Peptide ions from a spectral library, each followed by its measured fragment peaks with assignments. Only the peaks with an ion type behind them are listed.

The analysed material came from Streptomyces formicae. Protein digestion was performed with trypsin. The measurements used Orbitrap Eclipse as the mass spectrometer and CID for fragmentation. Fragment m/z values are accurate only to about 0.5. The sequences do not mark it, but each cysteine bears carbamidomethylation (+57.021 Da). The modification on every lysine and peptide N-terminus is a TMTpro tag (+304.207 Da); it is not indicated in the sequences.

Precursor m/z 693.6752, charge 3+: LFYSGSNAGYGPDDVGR
232.2(0.06) = y2
565.4(0.12) = b2
572.8(0.77) = b8++
592.8(0.13) = b9-H2O++ or b9-NH3++
601.3(0.46) = b9++
658.4(0.37) = y6
667.4(0.14) = y14-H2O++
673.8(0.11) = b10-H2O++
676.4(0.61) = y14++
682.9(0.40) = b10++
711.3(0.08) = b11++
715.3(1.00) = y7
716.3(0.22) = y7 13C
728.5(0.25) = b3
729.4(0.07) = b3 13C
797.4(0.06) = b4-H2O
815.4(0.21) = b4
878.3(0.15) = y8
879.3(0.05) = y8 13C
924.4(0.13) = b15++
935.4(0.43) = y9
936.4(0.18) = y9 13C
959.5(0.05) = b6
1006.4(0.06) = y10
1201.6(0.15) = b9
1202.5(0.06) = b9 13C
1364.6(0.07) = b10
Confidence: 99%

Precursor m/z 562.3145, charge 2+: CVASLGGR
385.2(0.07) = y4-NH3
402.2(0.07) = y4
465.2(0.34) = b1
472.2(0.11) = y5-NH3
489.2(0.10) = y5
543.3(0.07) = y6-NH3
553.4(1.00) = precursor-H2O++
617.3(0.05) = b3-H2O
635.4(0.31) = b3
659.4(0.25) = y7
704.3(0.10) = b4-H2O
722.4(0.31) = b4
817.5(0.15) = b5-H2O
835.5(0.42) = b5
892.5(0.35) = b6
949.4(0.29) = b7
950.5(0.06) = b7 13C
Confidence: 99%

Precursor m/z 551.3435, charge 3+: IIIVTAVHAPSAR
319.6(0.36) = y6++
369.2(0.10) = y7++
372.3(0.08) = b4++
404.7(0.10) = y8++
422.7(0.17) = b5++
430.3(0.71) = y4
431.2(0.07) = y4 13C
449.3(0.80) = b6-H2O++
455.2(0.13) = y9++
458.2(0.08) = b6++
501.4(0.73) = y5
502.3(0.13) = y5 13C
504.7(0.07) = y10++
531.3(0.20) = b2
545.3(0.12) = precursor-H2O+++
576.3(0.41) = b8++
611.9(0.53) = b9++
638.3(1.00) = y6
639.3(0.18) = y6 13C
644.4(0.33) = b3
737.4(0.20) = y7
738.4(0.08) = y7 13C
743.5(0.18) = b4
744.4(0.05) = b4 13C
808.4(0.13) = y8
826.5(0.06) = b5-H2O
844.6(0.08) = b5
909.5(0.10) = y9
915.6(0.20) = b6
1014.7(0.36) = b7
1015.7(0.11) = b7 13C
Confidence: 99%

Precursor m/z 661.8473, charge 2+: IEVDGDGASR
372.2(0.03) = y4-H2O
390.3(0.91) = a1 or y4
418.3(0.17) = b1
547.3(0.19) = b2
548.2(0.01) = b2 13C
562.2(1.00) = y6
563.2(0.08) = y6 13C
646.4(0.11) = b3
652.9(0.23) = precursor-H2O++
677.3(0.04) = y7
761.4(0.97) = b4
762.4(0.09) = b4 13C
776.3(0.14) = y8
905.4(0.23) = y9
906.5(0.02) = y9 13C
933.5(0.98) = b6
934.3(0.09) = b6 13C
990.6(0.03) = b7
1061.6(0.08) = b8
1148.5(0.08) = b9
1149.5(0.02) = b9 13C
Confidence: 99%

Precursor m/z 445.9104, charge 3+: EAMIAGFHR
175.1(0.08) = y1
258.6(0.10) = y4++
294.6(0.11) = y5++
312.1(0.07) = y2
350.6(0.19) = y6++
375.2(0.37) = b4++
410.7(0.23) = b5++
434.2(0.04) = b1
459.2(0.13) = y3
460.2(0.03) = y3 13C
505.3(0.25) = b2
516.3(0.76) = y4
517.2(0.14) = y4 13C
581.3(0.05) = b8++
587.3(0.76) = y5
588.3(0.18) = y5 13C
636.3(1.00) = b3
637.3(0.19) = b3 13C
700.4(0.12) = y6
701.4(0.03) = y6 13C
749.4(0.26) = b4
750.3(0.07) = b4 13C
820.4(0.03) = b5
Confidence: 99%